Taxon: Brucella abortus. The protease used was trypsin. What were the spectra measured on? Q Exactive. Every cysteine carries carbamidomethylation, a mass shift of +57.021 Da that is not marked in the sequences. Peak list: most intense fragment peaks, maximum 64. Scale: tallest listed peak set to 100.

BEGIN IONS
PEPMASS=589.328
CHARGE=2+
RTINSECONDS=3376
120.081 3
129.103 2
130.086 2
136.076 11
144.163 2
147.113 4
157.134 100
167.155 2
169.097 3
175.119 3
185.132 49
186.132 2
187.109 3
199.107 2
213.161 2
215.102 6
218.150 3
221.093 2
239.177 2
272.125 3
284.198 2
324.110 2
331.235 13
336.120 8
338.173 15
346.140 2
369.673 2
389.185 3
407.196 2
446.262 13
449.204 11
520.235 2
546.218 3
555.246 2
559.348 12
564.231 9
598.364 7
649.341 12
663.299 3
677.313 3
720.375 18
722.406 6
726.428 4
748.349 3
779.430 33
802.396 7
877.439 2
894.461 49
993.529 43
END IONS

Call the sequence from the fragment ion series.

Neutral mass 1176.641 Da (precursor m/z 589.328, 2+).

The y ladder begins at 19.018 (water plus a proton) and is read from the C-terminus:
y1 147.113: +128.095 = K
y2 218.150: +71.037 = A
y3 331.235: +113.085 = L/I
y4 446.262: +115.027 = D
y5 559.348: +113.086 = L/I
y6 722.406: +163.058 = Y
y7 779.430: +57.024 = G
y8 894.461: +115.031 = D
y9 993.529: +99.068 = V
MH+ exceeds the last y ion by 184.12, corresponding to a gap that fits A + L/I (order open)

Reading from the N-terminal end, the b series starts at a proton (1.007):
b2 185.132: +184.125 = a gap that fits A + L/I (order open)
b3 284.198: +99.066 = V

What the steps support is [184.125 Da]VDGYLDLAK; they leave the rest open. Read L as L or I.

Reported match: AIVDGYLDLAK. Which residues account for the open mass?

- AI: calculated 184.121, observed 184.125
Its calculated mass is 1176.639 Da, and the precursor gives 1176.641.

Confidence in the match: 99%
Marked peaks: y1 = 147.113, y2 = 218.150, y3 = 331.235, y4 = 446.262, y5 = 559.348, y6 = 722.406, y7 = 779.430, y8 = 894.461, y9 = 993.529, b2 = 185.132, b3 = 284.198, y1-H2O = 129.103, y1-NH3 = 130.086, y8-NH3 = 877.439, a2 = 157.134, internal-VD-CO = 187.109, internal-IV = 213.161, internal-VD = 215.102, internal-GY = 221.093, internal-VDG = 272.125, internal-DGY = 336.120, internal-DGYL = 449.204, imm(Y) = 136.076